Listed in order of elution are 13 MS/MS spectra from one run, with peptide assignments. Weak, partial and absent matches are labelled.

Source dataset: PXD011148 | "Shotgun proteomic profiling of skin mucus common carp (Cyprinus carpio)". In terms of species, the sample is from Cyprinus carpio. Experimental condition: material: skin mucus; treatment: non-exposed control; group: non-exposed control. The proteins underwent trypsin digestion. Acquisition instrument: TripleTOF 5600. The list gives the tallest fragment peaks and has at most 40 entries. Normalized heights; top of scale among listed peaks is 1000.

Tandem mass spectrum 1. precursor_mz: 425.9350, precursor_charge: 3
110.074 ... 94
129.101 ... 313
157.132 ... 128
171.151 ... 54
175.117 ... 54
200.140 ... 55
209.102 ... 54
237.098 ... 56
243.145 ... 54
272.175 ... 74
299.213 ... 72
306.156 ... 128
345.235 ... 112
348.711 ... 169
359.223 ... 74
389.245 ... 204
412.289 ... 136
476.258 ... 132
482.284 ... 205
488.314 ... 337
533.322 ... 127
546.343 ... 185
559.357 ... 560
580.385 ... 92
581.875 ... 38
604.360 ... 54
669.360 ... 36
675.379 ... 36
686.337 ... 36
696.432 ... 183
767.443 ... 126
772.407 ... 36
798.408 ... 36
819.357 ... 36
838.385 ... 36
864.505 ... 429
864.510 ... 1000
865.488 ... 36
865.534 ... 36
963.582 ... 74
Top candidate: LAKVPAHAVITR
Assignment confidence: 99%
Close rivals: nothing close
Monoisotopic mass: 1274.7823 Da
Neutral mass: 1274.783 Da
Peak annotations: 110.074 imm H, 157.132 a2, 175.117 y1, 200.140 internal-AK, 209.102 internal-AH, 306.156 internal-PAH, 348.711 y6^2, 359.223 b7^2, 389.245 y3, 412.289 b4, 476.258 internal-PAHAV, 482.284 y9^2, 488.314 y4, 546.343 y10^2, 559.357 y5, 580.385 b6, 767.443 y7, 864.505 y8, 963.582 y9

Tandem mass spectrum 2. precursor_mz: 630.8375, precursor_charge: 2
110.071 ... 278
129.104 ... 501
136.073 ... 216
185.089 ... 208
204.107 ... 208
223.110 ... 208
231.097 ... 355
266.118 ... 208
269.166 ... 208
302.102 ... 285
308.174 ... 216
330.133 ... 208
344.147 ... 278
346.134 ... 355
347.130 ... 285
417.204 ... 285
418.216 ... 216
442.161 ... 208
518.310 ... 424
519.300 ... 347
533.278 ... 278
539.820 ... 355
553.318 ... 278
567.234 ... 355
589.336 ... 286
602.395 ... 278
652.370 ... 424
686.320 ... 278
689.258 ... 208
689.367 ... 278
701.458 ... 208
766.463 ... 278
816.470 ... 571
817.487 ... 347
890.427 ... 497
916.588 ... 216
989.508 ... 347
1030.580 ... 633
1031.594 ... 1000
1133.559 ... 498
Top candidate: TEDVDVEVVKK
Assignment confidence: 90%
Close rivals: nothing close
Monoisotopic mass: 1259.6609 Da
Neutral mass: 1259.660 Da
Peak annotations: 129.104 y1-18, 231.097 b2, 602.395 y5, 701.458 y6, 816.470 y7, 1030.580 y9

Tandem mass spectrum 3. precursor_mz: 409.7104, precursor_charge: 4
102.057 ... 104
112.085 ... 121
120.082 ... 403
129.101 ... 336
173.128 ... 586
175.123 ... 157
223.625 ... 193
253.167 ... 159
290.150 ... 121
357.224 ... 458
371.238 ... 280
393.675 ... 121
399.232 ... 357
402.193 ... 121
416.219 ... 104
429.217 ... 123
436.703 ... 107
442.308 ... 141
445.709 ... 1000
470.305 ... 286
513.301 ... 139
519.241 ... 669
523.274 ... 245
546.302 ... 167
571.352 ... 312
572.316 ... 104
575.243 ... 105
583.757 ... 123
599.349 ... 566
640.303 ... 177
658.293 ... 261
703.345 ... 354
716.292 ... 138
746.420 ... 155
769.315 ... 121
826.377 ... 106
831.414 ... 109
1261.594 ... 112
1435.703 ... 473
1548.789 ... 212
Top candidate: SIRLEFSQNDRDR
Assignment confidence: 99%
Close rivals: nothing close
Monoisotopic mass: 1634.8125 Da
Neutral mass: 1634.812 Da
Peak annotations: 120.082 imm F, 173.128 a2, 223.625 y3^2, 290.150 y2, 357.224 b3, 393.675 y6-17^2, 399.232 internal-RLE, 402.193 y6^2, 429.217 y3-17, 436.703 y7-18^2, 445.709 y7^2, 470.305 b4, 519.241 y8^2, 546.302 internal-RLEF, 571.352 a5, 575.243 y9-17^2, 583.757 y9^2, 599.349 b5, 640.303 y10^2, 658.293 y5-17, 746.420 b6, 1261.594 y10-18, 1435.703 y11, 1548.789 y12

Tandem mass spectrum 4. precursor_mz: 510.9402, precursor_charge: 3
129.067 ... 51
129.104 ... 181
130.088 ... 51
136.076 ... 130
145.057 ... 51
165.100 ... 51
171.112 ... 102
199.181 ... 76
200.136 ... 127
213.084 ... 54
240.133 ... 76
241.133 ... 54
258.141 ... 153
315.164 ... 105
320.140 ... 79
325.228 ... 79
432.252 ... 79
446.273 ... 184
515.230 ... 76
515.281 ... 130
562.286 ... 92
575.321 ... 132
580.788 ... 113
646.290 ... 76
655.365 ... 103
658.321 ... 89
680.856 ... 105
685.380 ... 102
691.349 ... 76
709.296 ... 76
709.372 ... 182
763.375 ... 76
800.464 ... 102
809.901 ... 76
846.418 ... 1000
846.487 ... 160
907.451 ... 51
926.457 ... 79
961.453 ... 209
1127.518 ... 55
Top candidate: LGSIAKDPSSETGIR
Assignment confidence: 99%
Close rivals: nothing close
Monoisotopic mass: 1529.8049 Da
Neutral mass: 1529.799 Da
Peak annotations: 171.112 b2, 213.084 internal-DP, 240.133 b3-18, 258.141 b3, 315.164 internal-AKD, 446.273 y4, 575.321 y5, 580.788 y11^2, 680.856 y13^2, 685.380 b7, 709.372 y14^2, 846.418 y8, 961.453 y9

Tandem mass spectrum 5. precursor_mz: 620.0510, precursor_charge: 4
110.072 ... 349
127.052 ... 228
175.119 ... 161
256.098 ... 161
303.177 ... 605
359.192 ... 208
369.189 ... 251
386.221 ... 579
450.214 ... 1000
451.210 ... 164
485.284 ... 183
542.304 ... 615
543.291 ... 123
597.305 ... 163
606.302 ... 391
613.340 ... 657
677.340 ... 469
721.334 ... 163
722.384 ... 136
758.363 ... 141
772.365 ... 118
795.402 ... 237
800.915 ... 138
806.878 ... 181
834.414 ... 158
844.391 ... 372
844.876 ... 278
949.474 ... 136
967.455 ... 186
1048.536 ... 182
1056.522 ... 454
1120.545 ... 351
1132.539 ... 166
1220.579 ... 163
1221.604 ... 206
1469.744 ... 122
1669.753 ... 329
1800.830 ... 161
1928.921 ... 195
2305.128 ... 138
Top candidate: GDTGPAGPKGEPGVHGESGIAGVM[Oxidation]GAR
Assignment confidence: 90%
Close rivals: nothing close
Monoisotopic mass: 2476.1765 Da
Neutral mass: 2476.175 Da
Peak annotations: 110.072 imm H, 175.119 y1, 256.098 b3-18, 303.177 y3, 450.214 y4, 485.284 y5-64, 542.304 y6-64, 606.302 y6, 613.340 y7-64, 677.340 y7, 772.365 b17^2, 806.878 b18-18^2, 844.391 b19^2, 967.455 b11, 1120.545 y12, 1220.579 b14, 1669.753 b19-18, 1800.830 b20, 1928.921 b22, 2305.128 y25

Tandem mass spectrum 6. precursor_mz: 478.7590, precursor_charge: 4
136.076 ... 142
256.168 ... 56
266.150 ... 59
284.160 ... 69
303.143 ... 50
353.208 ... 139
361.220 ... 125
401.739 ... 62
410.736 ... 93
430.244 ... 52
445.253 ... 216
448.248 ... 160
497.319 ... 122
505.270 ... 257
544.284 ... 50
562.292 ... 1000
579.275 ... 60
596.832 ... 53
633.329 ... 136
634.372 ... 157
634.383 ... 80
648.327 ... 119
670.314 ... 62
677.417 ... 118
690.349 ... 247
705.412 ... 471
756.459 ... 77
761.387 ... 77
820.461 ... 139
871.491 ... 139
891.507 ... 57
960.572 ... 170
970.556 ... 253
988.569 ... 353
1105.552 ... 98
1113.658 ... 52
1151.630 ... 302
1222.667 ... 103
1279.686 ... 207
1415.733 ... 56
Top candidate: RIAVGHAPSVYAGAGGSSVR
Assignment confidence: 99%
Close rivals: nothing close
Monoisotopic mass: 1911.0075 Da
Neutral mass: 1911.007 Da
Peak annotations: 136.076 imm Y, 266.150 internal-PSV-18, 284.160 internal-PSV, 353.208 b7^2, 361.220 y3, 401.739 b8^2, 430.244 y4-18, 445.253 b9^2, 448.248 y4, 497.319 b5, 505.270 y5, 544.284 y6-18, 562.292 y6, 633.329 y7, 634.383 b6, 677.417 a7, 690.349 y8, 705.412 b7, 761.387 y9, 871.491 b9-18, 960.572 a10, 970.556 b10-18, 988.569 b10, 1151.630 b11, 1222.667 b12, 1279.686 b13

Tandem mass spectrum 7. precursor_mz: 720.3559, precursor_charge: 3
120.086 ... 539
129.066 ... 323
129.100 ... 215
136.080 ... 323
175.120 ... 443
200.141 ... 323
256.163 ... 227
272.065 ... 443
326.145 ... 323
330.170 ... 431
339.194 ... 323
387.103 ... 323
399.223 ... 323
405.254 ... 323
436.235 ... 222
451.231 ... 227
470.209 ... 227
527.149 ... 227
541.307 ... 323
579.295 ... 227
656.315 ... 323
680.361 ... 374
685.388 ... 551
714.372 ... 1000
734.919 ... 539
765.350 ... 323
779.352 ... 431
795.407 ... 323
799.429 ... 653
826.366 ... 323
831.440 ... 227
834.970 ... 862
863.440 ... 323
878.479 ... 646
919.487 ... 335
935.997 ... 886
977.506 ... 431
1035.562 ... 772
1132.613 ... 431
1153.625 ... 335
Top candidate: QC[Carbamidomethyl]DSAEVQALQNELRELR
Assignment confidence: 90%
Close rivals: nothing close
Monoisotopic mass: 2158.0437 Da
Neutral mass: 2158.046 Da
Peak annotations: 175.120 y1, 387.103 b3-17, 685.388 y11^2, 714.372 precursor-18^3, 734.919 y12^2, 799.429 y13^2, 834.970 y14^2, 878.479 y15^2, 935.997 y16^2, 1153.625 y9-17

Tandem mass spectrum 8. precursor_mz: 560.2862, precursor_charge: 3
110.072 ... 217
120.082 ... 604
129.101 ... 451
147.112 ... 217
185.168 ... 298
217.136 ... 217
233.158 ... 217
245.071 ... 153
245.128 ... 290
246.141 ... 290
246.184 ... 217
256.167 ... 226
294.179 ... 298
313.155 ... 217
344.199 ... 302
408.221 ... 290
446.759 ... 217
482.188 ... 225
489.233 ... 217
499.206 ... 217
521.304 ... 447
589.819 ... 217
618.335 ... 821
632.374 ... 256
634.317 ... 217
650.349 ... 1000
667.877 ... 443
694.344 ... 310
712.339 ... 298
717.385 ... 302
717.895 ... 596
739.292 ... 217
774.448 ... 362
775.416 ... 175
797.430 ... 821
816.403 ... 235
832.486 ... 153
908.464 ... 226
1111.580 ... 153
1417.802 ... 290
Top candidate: GVVPTNADQFEINFK
Assignment confidence: 99%
Close rivals: nothing close
Monoisotopic mass: 1677.8362 Da
Source protein: Uncharacterized protein lgals4 isoform X3 (lgals4, A0A9R0BDJ3)
Neutral mass: 1677.837 Da
Peak annotations: 120.082 imm F, 129.101 a2, 147.112 y1, 256.167 b3, 294.179 y2, 408.221 y3, 521.304 y4, 650.349 y5, 712.339 y12^2

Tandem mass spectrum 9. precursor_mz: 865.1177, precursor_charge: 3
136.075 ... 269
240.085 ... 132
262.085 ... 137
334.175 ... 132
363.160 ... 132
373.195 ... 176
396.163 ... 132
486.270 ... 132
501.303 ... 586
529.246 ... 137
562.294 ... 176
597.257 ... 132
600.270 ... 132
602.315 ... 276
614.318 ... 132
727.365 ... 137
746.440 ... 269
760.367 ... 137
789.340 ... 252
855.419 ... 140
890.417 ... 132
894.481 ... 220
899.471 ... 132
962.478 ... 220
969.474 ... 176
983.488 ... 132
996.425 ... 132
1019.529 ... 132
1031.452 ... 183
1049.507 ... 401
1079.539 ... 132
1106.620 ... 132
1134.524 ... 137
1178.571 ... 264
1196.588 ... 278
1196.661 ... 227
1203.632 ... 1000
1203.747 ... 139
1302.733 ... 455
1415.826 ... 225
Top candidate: LGYAGNTEPQFIVPSC[Carbamidomethyl]IAIKESAK
Assignment confidence: 60%
Close rivals: nothing close
Neutral mass: 2592.331 Da
Peak annotations: 136.075 imm Y, 334.175 b3, 486.270 internal-PQFI, 602.315 y11^2, 746.440 y7, 789.340 b8-17, 894.481 y16^2, 1203.632 y11, 1302.733 y12

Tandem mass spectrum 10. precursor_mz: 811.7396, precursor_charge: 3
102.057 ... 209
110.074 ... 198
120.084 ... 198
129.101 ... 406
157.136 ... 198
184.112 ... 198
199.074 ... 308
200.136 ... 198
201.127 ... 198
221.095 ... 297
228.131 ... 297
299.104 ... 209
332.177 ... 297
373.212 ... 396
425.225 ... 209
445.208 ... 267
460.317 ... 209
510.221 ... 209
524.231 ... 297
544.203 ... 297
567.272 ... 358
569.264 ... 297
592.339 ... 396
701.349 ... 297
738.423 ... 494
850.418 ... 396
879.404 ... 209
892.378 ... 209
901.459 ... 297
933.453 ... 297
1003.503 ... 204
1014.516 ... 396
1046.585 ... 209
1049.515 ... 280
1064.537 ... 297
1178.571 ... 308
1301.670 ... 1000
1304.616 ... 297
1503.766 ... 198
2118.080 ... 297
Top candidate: ESVSDNPFKKGETFEMFTVIK
Assignment confidence: 90%
Close rivals: nothing close
Monoisotopic mass: 2432.1934 Da
Neutral mass: 2432.197 Da
Peak annotations: 102.057 a1, 120.084 imm F, 199.074 b2-18, 425.225 y7-18^2, 460.317 y4, 701.349 b13-18^2, 738.423 y6, 1014.516 y8, 1301.670 y11, 2118.080 y18

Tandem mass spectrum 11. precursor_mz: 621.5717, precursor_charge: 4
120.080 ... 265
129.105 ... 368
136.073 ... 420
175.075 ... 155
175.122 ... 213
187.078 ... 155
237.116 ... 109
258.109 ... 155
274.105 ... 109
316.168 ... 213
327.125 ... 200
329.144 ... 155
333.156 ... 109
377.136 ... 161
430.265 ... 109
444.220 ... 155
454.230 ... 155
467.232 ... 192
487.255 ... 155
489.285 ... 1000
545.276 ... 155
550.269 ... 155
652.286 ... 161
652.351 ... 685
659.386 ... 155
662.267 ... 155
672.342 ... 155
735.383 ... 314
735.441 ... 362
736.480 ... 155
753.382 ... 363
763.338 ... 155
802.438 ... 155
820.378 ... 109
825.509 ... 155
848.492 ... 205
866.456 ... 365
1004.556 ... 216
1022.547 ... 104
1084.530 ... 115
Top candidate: SSDSVDAAASSLKELGVLTYGIGSR
Assignment confidence: 90%
Close rivals: nothing close
Monoisotopic mass: 2482.2551 Da
Neutral mass: 2482.258 Da
Peak annotations: 175.075 b2, 175.122 y1, 377.136 b4, 489.285 y5, 652.351 y6, 662.267 b7, 735.383 y7-18, 1004.556 y20^2

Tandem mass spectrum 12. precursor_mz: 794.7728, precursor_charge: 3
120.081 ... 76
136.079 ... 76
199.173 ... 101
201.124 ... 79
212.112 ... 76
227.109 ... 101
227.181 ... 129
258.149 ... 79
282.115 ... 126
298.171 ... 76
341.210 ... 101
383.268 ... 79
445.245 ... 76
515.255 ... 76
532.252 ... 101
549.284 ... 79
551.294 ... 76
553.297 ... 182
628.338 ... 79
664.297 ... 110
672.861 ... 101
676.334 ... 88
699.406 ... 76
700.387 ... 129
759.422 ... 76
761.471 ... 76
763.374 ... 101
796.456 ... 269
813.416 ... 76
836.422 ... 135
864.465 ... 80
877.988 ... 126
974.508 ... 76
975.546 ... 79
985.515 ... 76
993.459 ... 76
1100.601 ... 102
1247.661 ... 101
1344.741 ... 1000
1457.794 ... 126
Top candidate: LLNTADPSLIPFEVLVKNENR
Assignment confidence: 90%
Close rivals: nothing close
Monoisotopic mass: 2381.2955 Da
Neutral mass: 2381.297 Da
Peak annotations: 120.081 imm F, 532.252 y4, 628.338 b6, 672.861 y11^2, 759.422 y6, 877.988 y15^2, 1100.601 y9, 1247.661 y10, 1344.741 y11, 1457.794 y12

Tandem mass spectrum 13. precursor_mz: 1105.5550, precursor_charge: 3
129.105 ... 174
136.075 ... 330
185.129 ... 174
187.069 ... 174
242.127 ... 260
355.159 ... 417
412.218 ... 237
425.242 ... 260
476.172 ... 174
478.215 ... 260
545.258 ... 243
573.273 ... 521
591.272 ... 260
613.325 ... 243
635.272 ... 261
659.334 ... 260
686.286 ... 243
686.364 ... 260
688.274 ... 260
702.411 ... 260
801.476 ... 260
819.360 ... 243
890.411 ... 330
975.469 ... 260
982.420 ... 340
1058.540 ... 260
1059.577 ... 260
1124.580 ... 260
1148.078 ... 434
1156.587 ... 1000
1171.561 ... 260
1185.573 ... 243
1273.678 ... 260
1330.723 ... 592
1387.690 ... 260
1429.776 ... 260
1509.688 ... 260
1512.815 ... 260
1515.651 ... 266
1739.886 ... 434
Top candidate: AILGGEYDALPEQAFYM[Oxidation]VGTIEEVVQKAEK
Assignment confidence: 90%
Close rivals: nothing close
Monoisotopic mass: 3313.6428 Da
Source protein: ATP synthase subunit beta (LOC109070342, A0A9Q9WVR0)
Neutral mass: 3313.643 Da
Peak annotations: 136.075 imm Y, 185.129 b2, 187.069 internal-GE, 355.159 internal-PEQ, 686.364 b7-18, 702.411 y6, 801.476 y7, 890.411 b9, 1059.577 y9, 1124.580 y20-64^2, 1148.078 y20-17^2, 1156.587 y20^2, 1273.678 y11, 1330.723 y12, 1387.690 y24^2, 1429.776 y13, 1512.815 y14-64, 1739.886 y15